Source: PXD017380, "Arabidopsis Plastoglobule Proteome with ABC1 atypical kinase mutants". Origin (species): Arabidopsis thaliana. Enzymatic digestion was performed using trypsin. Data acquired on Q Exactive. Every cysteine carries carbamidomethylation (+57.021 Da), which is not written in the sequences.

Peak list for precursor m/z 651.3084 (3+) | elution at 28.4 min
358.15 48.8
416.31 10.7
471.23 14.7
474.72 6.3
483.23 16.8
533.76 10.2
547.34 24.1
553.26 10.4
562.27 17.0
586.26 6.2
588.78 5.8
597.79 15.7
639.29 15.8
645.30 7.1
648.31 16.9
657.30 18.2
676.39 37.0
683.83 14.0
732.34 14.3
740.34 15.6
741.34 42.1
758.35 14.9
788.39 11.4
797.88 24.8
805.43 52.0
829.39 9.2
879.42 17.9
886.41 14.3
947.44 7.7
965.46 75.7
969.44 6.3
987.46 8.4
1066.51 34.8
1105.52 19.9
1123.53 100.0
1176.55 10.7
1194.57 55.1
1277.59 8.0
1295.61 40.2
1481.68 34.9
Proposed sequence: GHYLN(+0.98)ATAGTCEEMIKR
Confidence in the match: 50%
Runners-up: GHYLN(+0.98)ATAGTCEEMLKR (prob. 50%)
Explained peaks, assuming the first:
ion	m/z
y4	547.34
y5	676.39
y6	805.43
y7	965.46
y7 2+	483.23
y8	1066.51
y8 2+	533.76
y9	1123.53
y9 2+	562.27
y10	1194.57
y10 2+	597.79
y11	1295.61
y11 2+	648.31
y12 2+	683.83
y13	1481.68
y13 2+	741.34
y14 2+	797.88
y15 2+	879.42
b3	358.15
b4	471.23
b5	586.26
b6	657.30
b7	758.35
b8	829.39
b9	886.41
b10	987.46
y6-NH3	788.39
y7-H2O	947.44
y7-NH3 2+	474.72
y9-H2O	1105.52
y9-H2O 2+	553.26
y10-H2O	1176.55
y10-H2O 2+	588.78
y11-H2O	1277.59
y13-H2O 2+	732.34
b6-H2O	639.29
b7-H2O	740.34
b10-H2O	969.44
precursor-H2O 3+	645.30